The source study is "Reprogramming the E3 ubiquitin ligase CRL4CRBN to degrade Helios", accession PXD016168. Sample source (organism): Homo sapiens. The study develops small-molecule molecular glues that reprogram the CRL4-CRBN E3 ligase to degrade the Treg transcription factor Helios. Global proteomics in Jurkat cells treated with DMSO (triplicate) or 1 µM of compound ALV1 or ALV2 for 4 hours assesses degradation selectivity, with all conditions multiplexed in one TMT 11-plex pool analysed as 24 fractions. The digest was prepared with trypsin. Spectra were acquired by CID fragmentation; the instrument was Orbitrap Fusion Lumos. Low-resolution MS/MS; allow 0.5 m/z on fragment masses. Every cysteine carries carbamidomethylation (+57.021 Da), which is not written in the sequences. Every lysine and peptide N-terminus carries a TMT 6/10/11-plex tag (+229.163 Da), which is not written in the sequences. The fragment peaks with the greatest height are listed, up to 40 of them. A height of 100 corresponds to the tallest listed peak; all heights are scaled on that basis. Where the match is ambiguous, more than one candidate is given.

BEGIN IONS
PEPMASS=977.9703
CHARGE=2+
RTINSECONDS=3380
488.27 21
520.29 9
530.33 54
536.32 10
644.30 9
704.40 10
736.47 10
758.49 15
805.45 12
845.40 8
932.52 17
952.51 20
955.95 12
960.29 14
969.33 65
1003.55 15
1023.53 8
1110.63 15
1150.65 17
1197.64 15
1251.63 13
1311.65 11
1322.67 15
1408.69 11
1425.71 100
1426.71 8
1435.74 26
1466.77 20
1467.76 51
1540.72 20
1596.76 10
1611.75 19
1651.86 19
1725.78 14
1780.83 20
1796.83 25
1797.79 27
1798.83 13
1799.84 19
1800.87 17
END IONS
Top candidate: NADNNSSAFTALSEER
Reliability: secure
Chemical formula: C77[13C]4H128N23[15N]O32
Calculated mass: 1953.9231 Da
Precursor mass error: +1.5 ppm
Explained intensity: 68%
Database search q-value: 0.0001
Observed mass: 1953.926 Da
Stretches of unproven order: S13-E14
Peaks accounted for: 520.29 (y4) | 530.33 (b3) | 644.30 (b4) | 704.40 (y6) | 758.49 (b5) | 805.45 (y7) | 845.40 (b6) | 932.52 (b7) | 952.51 (y8) | 969.33 (prec-H2O²⁺) | 1003.55 (b8) | 1023.53 (y9) | 1110.63 (y10) | 1150.65 (b9) | 1197.64 (y11) | 1251.63 (b10) | 1311.65 (y12) | 1322.67 (b11) | 1408.69 (y13-NH3) | 1425.71 (y13) | 1426.71 (y13+i) | 1435.74 (b12) | 1540.72 (y14) | 1611.75 (y15) | 1651.86 (b14) | 1780.83 (b15)